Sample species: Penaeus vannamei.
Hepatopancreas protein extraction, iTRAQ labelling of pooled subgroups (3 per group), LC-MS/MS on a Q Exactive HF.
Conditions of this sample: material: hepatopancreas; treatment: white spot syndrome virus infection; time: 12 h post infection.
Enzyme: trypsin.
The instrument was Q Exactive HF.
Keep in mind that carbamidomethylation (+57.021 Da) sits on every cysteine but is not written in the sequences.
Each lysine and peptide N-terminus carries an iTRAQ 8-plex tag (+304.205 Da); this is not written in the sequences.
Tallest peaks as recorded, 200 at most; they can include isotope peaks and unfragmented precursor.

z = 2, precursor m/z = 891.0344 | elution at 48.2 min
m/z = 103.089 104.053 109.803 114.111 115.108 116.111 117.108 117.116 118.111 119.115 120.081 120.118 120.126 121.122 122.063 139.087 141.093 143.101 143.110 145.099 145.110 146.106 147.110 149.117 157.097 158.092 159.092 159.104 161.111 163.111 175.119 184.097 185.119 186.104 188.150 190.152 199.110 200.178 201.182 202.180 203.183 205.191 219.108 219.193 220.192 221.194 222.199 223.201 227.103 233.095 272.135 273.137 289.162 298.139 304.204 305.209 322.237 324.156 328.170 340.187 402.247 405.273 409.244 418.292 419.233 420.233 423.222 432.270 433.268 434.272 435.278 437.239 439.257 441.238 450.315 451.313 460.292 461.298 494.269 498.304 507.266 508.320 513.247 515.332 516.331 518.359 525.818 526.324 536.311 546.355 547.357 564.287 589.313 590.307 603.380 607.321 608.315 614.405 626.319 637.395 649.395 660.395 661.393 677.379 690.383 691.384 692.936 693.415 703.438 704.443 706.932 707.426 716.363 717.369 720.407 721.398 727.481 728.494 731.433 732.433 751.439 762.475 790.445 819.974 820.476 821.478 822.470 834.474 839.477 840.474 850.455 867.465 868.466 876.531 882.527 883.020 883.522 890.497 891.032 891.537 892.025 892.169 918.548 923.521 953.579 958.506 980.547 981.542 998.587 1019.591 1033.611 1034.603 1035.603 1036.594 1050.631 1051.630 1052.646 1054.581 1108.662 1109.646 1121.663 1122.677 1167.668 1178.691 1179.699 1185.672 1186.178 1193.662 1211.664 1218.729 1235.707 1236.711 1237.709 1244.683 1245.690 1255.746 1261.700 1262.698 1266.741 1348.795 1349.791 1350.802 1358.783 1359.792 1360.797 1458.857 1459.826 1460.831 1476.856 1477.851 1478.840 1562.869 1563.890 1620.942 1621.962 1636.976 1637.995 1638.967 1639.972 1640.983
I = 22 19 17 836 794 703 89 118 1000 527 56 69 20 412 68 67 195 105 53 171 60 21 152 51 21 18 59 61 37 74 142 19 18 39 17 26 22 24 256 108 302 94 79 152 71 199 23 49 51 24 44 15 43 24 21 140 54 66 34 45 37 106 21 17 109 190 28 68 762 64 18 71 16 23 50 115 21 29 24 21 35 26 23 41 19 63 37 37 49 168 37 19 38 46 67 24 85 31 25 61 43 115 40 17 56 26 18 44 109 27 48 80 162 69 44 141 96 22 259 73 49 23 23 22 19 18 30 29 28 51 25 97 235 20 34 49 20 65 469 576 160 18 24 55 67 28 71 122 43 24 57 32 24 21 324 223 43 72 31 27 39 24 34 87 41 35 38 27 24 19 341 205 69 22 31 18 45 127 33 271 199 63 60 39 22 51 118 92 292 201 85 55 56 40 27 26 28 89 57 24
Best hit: QIGGAPPELVLLNR [secure, 99%]
Monoisotopic mass: 1780.0514 Da | Mass error: +1.6 ppm | Explained intensity: 56% | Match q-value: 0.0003 | Precursor neutral mass: 1780.054 Da | Order taken from the database: P7-E8
Annotation: 114.111 -> reporter ion | 115.108 -> reporter ion | 116.111 -> reporter ion | 117.108 -> reporter ion | 117.116 -> reporter ion | 118.111 -> reporter ion | 119.115 -> reporter ion | 120.118 -> reporter ion | 121.122 -> reporter ion | 158.092 -> y1-NH3 | 175.119 -> y1 | 272.135 -> y2-NH3 | 273.137 -> y2-NH3 iso1 | 289.162 -> y2 | 324.156 -> internal PPE | 340.187 -> internal PEL | 402.247 -> y3 | 405.273 -> a1 | 433.268 -> b1 | 434.272 -> b1 iso1 | 435.278 -> b1 iso2 | 437.239 -> internal PPEL | 439.257 -> internal PELV | 498.304 -> y4-NH3 | 515.332 -> y4 | 516.331 -> y4 iso1 | 518.359 -> a2 | 525.818 -> y9 2+ | 526.324 -> y9 2+ iso1 | 536.311 -> internal PPELV | 546.355 -> b2 | 547.357 -> b2 iso1 | 603.380 -> b3 | 614.405 -> y5 | 649.395 -> internal PPELVL | 660.395 -> b4 | 661.393 -> b4 iso1 | 703.438 -> a5 | 704.443 -> a5 iso1 | 727.481 -> y6 | 731.433 -> b5 | 732.433 -> b5 iso1 | 882.527 -> p-NH3 2+ | 891.032 -> p 2+ | 891.537 -> p 2+ iso1 | 953.579 -> y8 | 1033.611 -> y9-NH3 | 1050.631 -> y9 | 1051.630 -> y9 iso1 | 1054.581 -> b8 | 1121.663 -> y10 | 1167.668 -> b9 | 1178.691 -> y11 | 1179.699 -> y11 iso1 | 1235.707 -> y12 | 1236.711 -> y12 iso1 | 1237.709 -> y12 iso2 | 1266.741 -> b10 | 1348.795 -> y13 | 1349.791 -> y13 iso1 | 1350.802 -> y13 iso2